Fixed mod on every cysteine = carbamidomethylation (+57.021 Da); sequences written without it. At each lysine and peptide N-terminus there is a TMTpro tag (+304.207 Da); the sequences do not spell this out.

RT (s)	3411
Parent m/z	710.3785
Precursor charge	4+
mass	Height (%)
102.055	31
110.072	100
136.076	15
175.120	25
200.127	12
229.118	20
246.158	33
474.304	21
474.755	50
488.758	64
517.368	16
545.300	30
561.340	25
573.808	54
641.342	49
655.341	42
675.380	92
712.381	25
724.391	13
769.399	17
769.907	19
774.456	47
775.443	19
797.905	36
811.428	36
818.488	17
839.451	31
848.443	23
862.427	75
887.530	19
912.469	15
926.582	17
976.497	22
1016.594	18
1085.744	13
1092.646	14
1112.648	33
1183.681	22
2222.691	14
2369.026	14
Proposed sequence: AVCGFHLGYLDGEVELVNSVVTR [99%]
Mods: only the fixed ones | Matched intensity: 64% | Bond coverage: 14 of 22 | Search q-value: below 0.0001 | From protein: Synaptic vesicle membrane protein VAT-1 homolog (Vat1, Q62465) | Species: Mus musculus | Neutral mass: 2837.485 Da
Marked peaks: 102.055 imm(E), 110.072 imm(H), 136.076 imm(Y), 175.120 y1, 229.118 internal LD, 474.304 y4, 488.758 b6^2, 545.300 b7^2, 561.340 y5, 573.808 b8^2, 655.341 b9^2, 675.380 y6, 769.399 b11^2, 769.907 b11^2 M+1, 774.456 y7, 797.905 b12^2, 839.451 b5, 862.427 b13^2, 887.530 y8, 976.497 b6

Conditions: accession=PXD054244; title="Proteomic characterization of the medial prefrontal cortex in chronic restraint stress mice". Sampled organism(s): Mus musculus. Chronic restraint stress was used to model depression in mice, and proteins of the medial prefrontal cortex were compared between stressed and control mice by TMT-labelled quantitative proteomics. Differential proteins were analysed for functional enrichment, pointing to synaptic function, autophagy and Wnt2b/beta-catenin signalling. Experimental condition: material: medial prefrontal cortex. The digestion used trypsin. Spectra from Orbitrap Fusion Lumos.